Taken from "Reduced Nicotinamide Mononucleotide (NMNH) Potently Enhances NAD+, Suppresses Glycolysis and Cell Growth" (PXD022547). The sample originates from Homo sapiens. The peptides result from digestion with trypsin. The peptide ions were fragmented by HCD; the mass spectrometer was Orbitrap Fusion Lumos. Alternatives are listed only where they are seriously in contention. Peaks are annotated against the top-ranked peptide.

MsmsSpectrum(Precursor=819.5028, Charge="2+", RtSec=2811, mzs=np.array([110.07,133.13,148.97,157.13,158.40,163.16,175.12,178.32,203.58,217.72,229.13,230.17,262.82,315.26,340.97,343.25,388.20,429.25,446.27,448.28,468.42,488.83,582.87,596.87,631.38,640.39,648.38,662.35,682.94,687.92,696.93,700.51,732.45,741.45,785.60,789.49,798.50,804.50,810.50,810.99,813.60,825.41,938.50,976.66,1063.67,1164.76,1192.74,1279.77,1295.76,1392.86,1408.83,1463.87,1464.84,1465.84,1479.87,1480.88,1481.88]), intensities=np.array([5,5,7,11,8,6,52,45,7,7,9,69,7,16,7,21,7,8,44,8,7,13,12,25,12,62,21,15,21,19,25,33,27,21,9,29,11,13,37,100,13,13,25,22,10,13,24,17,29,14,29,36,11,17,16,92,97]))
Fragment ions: 175.12 y1; 229.13 y2-NH3; 230.17 intact tag; 315.26 a1; 343.25 b1; 429.25 y4-NH3; 446.27 y4; 596.87 b6 2+; 631.38 b7-H2O 2+; 640.39 b7 2+; 648.38 y9 2+; 662.35 y6; 687.92 b8-H2O 2+; 696.93 b8 2+; 700.51 b2; 732.45 b9 2+; 785.60 a3; 810.50 precursor-H2O 2+; 810.99 precursor-NH3 2+; 813.60 b3; 825.41 y7; 938.50 y8; 976.66 b4; 1192.74 b6; 1279.77 b7; 1295.76 y9; 1392.86 b8; 1463.87 b9
Candidates:
  [+229.1629]-IK[+229.1629]LYSESLAR	99%
Calculated monoisotopic mass: 1636.9918 Da
Error: -0.5 ppm
Explained intensity: 59%
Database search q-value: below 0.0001
Precursor neutral mass: 1636.991 Da
Stretches of unproven order: S5-E6